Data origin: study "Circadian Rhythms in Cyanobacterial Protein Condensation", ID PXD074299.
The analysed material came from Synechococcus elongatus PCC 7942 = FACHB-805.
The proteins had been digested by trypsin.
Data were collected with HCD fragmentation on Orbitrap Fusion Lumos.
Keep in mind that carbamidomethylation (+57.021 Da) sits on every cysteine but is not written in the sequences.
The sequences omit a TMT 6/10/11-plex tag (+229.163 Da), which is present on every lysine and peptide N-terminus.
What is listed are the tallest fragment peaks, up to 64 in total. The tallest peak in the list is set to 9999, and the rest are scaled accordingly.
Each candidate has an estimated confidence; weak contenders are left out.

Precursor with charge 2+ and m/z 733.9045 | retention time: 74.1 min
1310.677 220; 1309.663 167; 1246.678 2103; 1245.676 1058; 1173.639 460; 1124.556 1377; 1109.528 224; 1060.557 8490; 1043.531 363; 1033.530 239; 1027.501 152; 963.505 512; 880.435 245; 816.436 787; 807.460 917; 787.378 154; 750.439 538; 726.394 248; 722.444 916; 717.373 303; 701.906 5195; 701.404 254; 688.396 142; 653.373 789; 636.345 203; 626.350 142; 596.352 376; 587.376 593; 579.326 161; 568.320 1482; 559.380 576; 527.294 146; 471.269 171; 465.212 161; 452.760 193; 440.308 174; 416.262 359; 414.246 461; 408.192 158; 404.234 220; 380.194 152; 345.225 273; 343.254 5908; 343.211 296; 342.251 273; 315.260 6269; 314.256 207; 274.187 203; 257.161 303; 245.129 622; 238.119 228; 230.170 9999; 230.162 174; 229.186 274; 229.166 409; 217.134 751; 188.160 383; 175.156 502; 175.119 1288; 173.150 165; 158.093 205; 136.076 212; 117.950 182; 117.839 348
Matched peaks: 175.119 = y1 | 274.187 = y2 | 345.225 = y3 | 416.262 = y4 | 717.373 = y7 | 880.435 = y8 | 1027.501 = y9 | 1124.556 = y10 | 343.254 = b1 | 440.308 = b2 | 587.376 = b3 | 750.439 = b4 | 807.460 = b5 | 158.093 = y1-NH3 | 257.161 = y2-NH3 | 596.352 = y6-CH4SO | 653.373 = y7-CH4SO | 816.436 = y8-CH4SO | 963.505 = y9-CH4SO | 1060.557 = y10-CH4SO | 1033.530 = b7-H2O | 315.260 = a1 | 559.380 = a3 | 722.444 = a4 | 701.906 = prec-CH4SO^2 | 408.192 = int. PFY | 465.212 = int. PFYG | 136.076 = imm(Y) | 230.170 = tag ion
Call: IPFYGPM(ox)AAVR
Estimated confidence: 99%
Explained intensity: 78%
Bonds covered: 9 of 10
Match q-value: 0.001
Precursor neutral mass: 1465.794 Da
Residues whose order the peaks leave open: P6-M7